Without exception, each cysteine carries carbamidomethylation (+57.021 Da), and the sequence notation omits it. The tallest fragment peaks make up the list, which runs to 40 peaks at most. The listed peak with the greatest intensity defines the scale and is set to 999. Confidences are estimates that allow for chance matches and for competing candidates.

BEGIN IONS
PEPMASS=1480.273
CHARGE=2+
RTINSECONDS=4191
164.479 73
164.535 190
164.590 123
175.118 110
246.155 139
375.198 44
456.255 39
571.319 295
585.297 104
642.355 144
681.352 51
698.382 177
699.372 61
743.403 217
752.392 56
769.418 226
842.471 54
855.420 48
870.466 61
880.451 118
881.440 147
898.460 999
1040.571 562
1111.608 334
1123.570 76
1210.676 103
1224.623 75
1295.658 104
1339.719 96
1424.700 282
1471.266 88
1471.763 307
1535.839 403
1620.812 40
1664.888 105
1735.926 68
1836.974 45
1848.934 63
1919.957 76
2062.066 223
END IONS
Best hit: AKQQELAEPQTAEPVEVAPTVTAPVEAR, confident
Chemical formula: C128H211N35O45 | Backbone bonds with an ion: 20 of 27 | Protein match: SPOR domain-containing protein (DWX27_06445, A0A3E4ILP4) | Location: 34-61 | Taxon: Bacteroides intestinalis | Neutral mass: 2958.531 Da
Fragment annotation: y_1 175.118; y_2 246.155; y_3 375.198; b_4 456.255; y_5 571.319; b_5 585.297; y_6 642.355; b_6-NH3 681.352; b_6 698.382; y_7 743.403; b_7-NH3 752.392; b_7 769.418; y_8 842.471; a_8 870.466; b_8-H2O 880.451; b_8-NH3 881.440; b_8 898.460; y_10 1040.571; y_11 1111.608; b_10 1123.570; y_12 1210.676; b_11 1224.623; b_12 1295.658; y_13 1339.719; b_13 1424.700; p-H2O++ 1471.266; p-NH3++ 1471.763; y_15 1535.839; b_15 1620.812; y_16 1664.888; y_17 1735.926; y_18 1836.974; b_17 1848.934; b_18 1919.957; y_20 2062.066

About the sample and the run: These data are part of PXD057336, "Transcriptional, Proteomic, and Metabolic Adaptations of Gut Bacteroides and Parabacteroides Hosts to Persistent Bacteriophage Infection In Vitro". Enzymatic digestion was performed using trypsin. Tandem mass spectra were obtained on Orbitrap Exploris 480 by means of HCD fragmentation.